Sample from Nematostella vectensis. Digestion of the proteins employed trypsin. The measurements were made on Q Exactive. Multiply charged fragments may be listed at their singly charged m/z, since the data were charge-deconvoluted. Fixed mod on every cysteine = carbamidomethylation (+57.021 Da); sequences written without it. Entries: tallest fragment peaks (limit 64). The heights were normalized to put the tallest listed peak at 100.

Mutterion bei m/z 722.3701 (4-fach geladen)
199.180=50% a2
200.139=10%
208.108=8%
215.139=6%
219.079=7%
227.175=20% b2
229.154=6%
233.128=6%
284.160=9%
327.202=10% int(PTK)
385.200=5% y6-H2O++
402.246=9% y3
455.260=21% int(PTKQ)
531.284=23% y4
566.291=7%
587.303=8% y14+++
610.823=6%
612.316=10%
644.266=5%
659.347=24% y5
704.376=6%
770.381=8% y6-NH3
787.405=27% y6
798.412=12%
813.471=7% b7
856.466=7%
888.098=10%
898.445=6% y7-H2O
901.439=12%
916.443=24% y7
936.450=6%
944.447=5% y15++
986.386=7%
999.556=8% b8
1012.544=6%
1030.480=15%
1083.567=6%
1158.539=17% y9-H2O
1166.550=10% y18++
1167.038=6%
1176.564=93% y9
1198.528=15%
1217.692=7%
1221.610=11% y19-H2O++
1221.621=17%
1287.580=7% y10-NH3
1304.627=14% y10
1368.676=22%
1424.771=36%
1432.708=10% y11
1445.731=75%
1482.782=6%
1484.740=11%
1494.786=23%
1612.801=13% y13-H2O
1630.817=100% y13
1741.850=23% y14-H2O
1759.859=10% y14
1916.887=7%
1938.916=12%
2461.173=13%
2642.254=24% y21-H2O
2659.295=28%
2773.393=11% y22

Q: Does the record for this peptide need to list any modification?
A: No modifications to list.

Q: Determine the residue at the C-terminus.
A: Arginine [R].

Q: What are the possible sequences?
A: LLSLKEEWQEPTKQPYEQQENLR
Confidence in the match: 99%
Also possible: none found

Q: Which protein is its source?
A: RRM domain-containing protein (NEMVEDRAFT_v1g113484, A7SCN6), residues 106 to 128.

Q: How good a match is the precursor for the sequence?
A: The error is -1.6 ppm relative to the theoretical m/z of 722.3713.

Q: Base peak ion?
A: Peak at m/z 1630.817, assigned y13: the last 13 residues (PTKQPYEQQENLR), charge 1+.

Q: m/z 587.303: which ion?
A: m/z 587.303 is due to y14+++, that is, the last 14 residues (EPTKQPYEQQENLR), charge 3+.